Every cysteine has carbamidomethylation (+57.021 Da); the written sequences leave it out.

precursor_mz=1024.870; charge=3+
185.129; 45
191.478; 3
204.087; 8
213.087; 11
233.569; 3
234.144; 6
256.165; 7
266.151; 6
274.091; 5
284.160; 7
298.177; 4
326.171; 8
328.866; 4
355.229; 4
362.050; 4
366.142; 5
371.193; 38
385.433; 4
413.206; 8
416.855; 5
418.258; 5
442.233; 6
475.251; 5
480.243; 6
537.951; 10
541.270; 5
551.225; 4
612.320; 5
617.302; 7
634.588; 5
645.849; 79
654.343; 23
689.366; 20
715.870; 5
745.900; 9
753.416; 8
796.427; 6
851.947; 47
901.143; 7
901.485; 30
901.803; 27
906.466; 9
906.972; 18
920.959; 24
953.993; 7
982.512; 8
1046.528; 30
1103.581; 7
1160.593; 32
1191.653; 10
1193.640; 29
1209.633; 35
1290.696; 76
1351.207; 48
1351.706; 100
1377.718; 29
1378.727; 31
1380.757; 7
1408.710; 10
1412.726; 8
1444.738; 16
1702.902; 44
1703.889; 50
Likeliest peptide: LAADPSVVNLGQGFPDISPPTYVKEELSK isolated at M+1 (prob. 55%); else LAADPSVVN(+0.98)LGQGFPDISPPTYVKEELSK (prob. 30%)
The 1 Da shift has two readings: isotope or deamidation.
Protein: Kynurenine--oxoglutarate transaminase 3 (KYAT3, Q6YP21)
Location: 59-87
Neutral mass: 3071.588 Da (M+1 peak)
Peak annotations (best match):
b2 185.13
int DP 213.09
y2 234.14
b3 256.17
int PSV-H2O 266.15
int PSV 284.16
int ISP 298.18
int PDI 326.17
b4 371.19
y11(2+) 645.85
b7 654.34
y12(2+) 689.37
y13(2+) 745.90
b8 753.42
y15(2+) 851.95
y17(2+) 953.99
y19(2+) 1046.53
y10 1193.64
y22(2+) 1209.63
y11 1290.70
y25(2+) 1351.21
b14-H2O 1351.71
y12 1377.72
y12 iso1 1378.73
y26(2+) 1408.71
y15 1702.90

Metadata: The sample is from Homo sapiens. Sample conditions: material: exosomes (extracellular vesicles) from AML blasts; clinical group: acute myeloid leukemia; method: LC-MS/MS, Q Exactive. Peptides were generated by digestion with trypsin. Fragmentation technique: HCD.